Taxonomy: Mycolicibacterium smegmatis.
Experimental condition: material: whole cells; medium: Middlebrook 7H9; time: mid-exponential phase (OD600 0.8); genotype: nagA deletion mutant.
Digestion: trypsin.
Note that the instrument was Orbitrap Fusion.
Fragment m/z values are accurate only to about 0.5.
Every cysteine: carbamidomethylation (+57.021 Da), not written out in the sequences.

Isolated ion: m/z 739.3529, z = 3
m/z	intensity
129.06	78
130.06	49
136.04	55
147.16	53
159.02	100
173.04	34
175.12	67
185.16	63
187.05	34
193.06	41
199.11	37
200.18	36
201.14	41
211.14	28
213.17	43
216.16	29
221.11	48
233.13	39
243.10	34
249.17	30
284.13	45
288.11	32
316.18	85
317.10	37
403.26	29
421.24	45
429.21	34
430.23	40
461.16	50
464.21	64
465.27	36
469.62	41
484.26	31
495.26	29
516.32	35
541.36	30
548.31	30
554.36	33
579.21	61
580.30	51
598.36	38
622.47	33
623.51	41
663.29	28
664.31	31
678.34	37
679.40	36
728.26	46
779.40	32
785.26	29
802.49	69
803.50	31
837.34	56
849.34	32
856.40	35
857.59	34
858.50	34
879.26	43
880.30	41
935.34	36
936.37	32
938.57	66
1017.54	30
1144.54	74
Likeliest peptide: VLPYCWNDETPLSSHELR
How sure: high, 90%
Modified residues: only the fixed ones | Theoretical neutral mass: 2215.0368 Da | Precursor error: +0.0 ppm | Backbone bonds with an ion: 6 of 17 | Protein's organism: Mycolicibacterium smegmatis | Measured neutral mass: 2215.037 Da
Peak labels:
ion	m/z
imm(Y)	136.04
imm(W)	159.02
y1	175.12
a2	185.16
b2	213.17
y2	288.11
y4	554.36
y6	728.26
y8	938.57